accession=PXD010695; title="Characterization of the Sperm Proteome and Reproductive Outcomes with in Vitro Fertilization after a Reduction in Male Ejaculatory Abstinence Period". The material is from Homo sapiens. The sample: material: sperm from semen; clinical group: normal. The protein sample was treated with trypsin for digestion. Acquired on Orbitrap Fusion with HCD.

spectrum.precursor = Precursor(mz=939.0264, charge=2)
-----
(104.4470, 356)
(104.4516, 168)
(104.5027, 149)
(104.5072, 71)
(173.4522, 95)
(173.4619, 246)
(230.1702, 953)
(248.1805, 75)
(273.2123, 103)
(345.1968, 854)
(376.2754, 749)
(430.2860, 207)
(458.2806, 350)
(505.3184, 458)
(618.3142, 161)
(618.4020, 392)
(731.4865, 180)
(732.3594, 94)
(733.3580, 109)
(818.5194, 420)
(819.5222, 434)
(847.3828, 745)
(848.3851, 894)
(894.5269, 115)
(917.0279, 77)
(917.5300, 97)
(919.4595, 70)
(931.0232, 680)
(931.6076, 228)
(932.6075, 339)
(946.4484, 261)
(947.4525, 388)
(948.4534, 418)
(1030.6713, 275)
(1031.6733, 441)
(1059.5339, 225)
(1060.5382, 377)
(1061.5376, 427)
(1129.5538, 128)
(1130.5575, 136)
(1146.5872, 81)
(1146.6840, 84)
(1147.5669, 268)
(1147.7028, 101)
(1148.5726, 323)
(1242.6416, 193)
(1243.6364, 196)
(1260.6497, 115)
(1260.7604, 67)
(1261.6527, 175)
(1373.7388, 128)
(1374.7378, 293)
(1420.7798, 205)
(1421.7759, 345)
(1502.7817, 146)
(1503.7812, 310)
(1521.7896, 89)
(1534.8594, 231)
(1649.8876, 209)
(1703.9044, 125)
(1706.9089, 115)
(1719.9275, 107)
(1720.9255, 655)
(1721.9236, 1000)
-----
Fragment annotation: 230.1702 (intact tag), 345.1968 (b1), 376.2754 (y1), 847.3828 (b5), 505.3184 (y2), 819.5222 (y5 13C), 818.5194 (y5), 618.4020 (y3), 458.2806 (b2), 1030.6713 (y7), 946.4484 (b6), 931.6076 (y6), 1059.5339 (b7), 430.2860 (a2), 731.4865 (y4), 618.3142 (b3), 732.3594 (b4)
ID: (+229.16)-DIC(+57.02)NDVLSLLEK(+229.16)
Estimated probability: 0.99
Other candidates: none
Monoisotopic mass: 1876.0381 Da; Bond coverage: 11 of 11; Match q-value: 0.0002; From protein: 14-3-3 protein zeta/delta (YWHAZ, P63104); Protein's organism: Homo sapiens; Observed mass: 1876.038 Da